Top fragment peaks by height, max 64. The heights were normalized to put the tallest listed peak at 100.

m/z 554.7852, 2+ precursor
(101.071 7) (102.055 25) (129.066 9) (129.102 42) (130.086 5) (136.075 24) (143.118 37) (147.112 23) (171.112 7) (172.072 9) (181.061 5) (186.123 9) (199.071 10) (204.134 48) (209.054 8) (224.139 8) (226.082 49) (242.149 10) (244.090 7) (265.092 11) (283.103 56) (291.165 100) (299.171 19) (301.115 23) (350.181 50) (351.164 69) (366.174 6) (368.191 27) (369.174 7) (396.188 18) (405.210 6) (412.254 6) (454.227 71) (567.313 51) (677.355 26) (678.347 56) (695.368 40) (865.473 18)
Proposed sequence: ENGIQLYSGK (99%)
Mods: none | Chemical formula: C48H77N13O17 | Matched intensity: 79% | Bond coverage: 8 of 9 | Protein: Cell surface protein Mas1, putative (AFUA_8G00610, Q4WB06) | Neutral mass: 1107.556 Da | Stretches of unproven order: E1-N2
Ion assignments:
147.11: y1 +K
204.13: y2 +G
291.17: y3 +S
454.23: y4 +Y
567.31: y5 +L
695.37: y6 +Q
865.47: y8 +GI
244.09: b2 +EN
301.12: b3 +G
129.10: y1-H2O
130.09: y1-NH3
186.12: y2-H2O
677.36: y6-H2O
678.35: y6-NH3
226.08: b2-H2O
283.10: b3-H2O
396.19: b4-H2O
102.06: a1
143.12: int. GI-CO
171.11: int. GI
172.07: int. NG
242.15: int. IQ
299.17: int. GIQ
405.21: int. QLY
412.25: int. GIQL
101.07: Imm-Q
136.08: Imm-Y

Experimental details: Digest: trypsin. Instrument used: Q Exactive.